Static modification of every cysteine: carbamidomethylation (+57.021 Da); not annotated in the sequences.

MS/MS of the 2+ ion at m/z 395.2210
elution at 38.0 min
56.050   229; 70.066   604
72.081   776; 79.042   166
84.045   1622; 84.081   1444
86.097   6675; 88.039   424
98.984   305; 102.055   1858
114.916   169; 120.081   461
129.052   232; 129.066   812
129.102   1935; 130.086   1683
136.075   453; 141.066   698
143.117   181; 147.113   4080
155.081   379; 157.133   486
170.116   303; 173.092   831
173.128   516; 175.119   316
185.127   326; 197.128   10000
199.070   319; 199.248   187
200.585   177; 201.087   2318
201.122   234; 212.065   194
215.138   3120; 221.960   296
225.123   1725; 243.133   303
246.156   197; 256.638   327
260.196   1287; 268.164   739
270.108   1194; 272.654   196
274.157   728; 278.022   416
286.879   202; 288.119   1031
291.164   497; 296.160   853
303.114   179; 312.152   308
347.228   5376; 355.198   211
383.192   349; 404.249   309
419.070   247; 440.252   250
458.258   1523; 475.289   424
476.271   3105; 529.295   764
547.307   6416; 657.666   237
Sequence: ELAESLK [very strong, 99%]
Mass error: -0.7 ppm
Intensity explained: 69%
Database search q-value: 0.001
Species: Bacillus atrophaeus
Fragment ions: Imm-E-H2O 84.045; Imm-K-NH3 84.081; Imm-L/I 86.097; a1 102.055; y1-H2O 129.102; y1-NH3 130.086; y1 147.113; LA-CO internal 157.133; AE-CO internal 173.092; SL-CO internal 173.128; LA internal 185.127; AE internal 201.087; SL internal 201.122; a2 215.138; b2-H2O 225.123; b2 243.133; y2 260.196; AES-H2O internal 270.108; y5 2+ 274.157; AES internal 288.119; b3-H2O 296.160; y3 347.228; y4-H2O 458.258; y4 476.271; y5-H2O 529.295; y5 547.307

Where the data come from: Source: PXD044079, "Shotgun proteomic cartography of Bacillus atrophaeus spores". The sample was taken from Bacillus atrophaeus ATCC 9372. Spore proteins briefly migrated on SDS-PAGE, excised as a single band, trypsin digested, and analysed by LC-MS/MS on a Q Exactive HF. Recorded for this sample: strain: ATCC 9372; material: spores; extract: SDS-PAGE single band, trypsin digest. The proteins underwent trypsin digestion. The experiment used Q Exactive HF as its mass spectrometer.